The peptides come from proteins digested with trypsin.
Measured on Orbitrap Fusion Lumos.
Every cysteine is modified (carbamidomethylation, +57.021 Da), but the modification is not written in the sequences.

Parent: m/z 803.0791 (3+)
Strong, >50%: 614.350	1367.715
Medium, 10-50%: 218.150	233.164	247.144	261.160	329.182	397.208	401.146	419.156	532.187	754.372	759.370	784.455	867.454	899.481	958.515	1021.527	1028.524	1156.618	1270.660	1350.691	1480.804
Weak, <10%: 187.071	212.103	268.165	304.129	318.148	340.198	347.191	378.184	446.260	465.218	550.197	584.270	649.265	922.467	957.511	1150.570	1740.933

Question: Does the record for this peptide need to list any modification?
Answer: No modifications to list.

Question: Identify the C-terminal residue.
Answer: Residue: lysine (K).

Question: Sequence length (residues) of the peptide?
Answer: It has 22 residues.

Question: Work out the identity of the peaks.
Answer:
b(2)+	187.071
int(PN)	212.103
y(2)+	218.150
int(FI-CO)	233.164
int(VF)	247.144
int(FI)	261.160
int(GLP)	268.165
int(SMV)	318.148
y(3)-H2O+	329.182
int(PNK)	340.198
y(3)+	347.191
int(MVF)	378.184
int(PAVE)	397.208
b(4)-H2O+	419.156
y(4)+	446.260
int(SMVF)	465.218
b(5)-H2O+	550.197
int(PNKED)	584.270
y(6)+	614.350
b(6)-H2O+	649.265
y(8)+	784.455
y(9)+	899.481
y(10)+	1028.524
y(11)+	1156.618
y(12)+	1270.660
y(13)-NH3+	1350.691
y(13)+	1367.715
y(14)+	1480.804

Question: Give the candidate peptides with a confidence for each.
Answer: EGYSMVFILPNKEDGLPAVEAK [99%]

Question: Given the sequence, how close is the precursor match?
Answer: Compared with the calculated m/z (803.0786), the error amounts to +0.6 ppm.

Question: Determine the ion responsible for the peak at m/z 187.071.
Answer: m/z 187.071 is identified as b(2)+, representing the first 2 residues (EG), charge 1+.